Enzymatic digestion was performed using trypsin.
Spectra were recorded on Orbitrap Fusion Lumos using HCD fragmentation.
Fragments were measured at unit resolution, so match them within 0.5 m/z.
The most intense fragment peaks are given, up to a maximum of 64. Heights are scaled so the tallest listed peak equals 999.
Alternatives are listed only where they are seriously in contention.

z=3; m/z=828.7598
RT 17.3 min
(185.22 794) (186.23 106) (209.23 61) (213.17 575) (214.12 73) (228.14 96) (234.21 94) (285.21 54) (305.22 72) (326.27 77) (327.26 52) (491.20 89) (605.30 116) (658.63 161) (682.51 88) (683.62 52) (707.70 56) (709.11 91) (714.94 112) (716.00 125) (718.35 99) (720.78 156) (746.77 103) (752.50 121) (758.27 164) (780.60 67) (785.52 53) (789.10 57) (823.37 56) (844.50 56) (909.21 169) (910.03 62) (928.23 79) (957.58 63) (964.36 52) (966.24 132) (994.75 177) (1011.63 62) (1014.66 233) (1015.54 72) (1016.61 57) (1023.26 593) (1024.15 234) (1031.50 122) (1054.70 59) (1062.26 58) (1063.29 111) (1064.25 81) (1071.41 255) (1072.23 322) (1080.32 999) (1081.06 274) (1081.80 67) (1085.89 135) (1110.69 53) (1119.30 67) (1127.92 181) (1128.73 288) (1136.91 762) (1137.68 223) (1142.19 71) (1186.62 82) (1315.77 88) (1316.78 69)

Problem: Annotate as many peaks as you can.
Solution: y2+ 234.21, y3+ 305.22, y5+ 491.20, y6+ 605.30, y7+ 718.35, y10+ 1031.50, y12+ 1315.77, y12++ 658.63, y13++ 716.00, y14++ 780.60, y17++ 909.21, y18++ 966.24, y19++ 994.75, y20++ 1023.26, y20+++ 682.51, y21++ 1080.32, y22++ 1136.91, y22+++ 758.27, b2+ 213.17, b3+ 326.27, b11+ 1054.70, a2+ 185.22, y12+ M+1 1316.78

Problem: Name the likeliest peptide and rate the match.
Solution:
  LVINGGNGTVEDRKPSELNGEASK (confidence 99%)

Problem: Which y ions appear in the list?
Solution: y2, y3, y5, y6, y7, y10, y12, y13, y14, y17, y18, y19, y20, y21 and y22.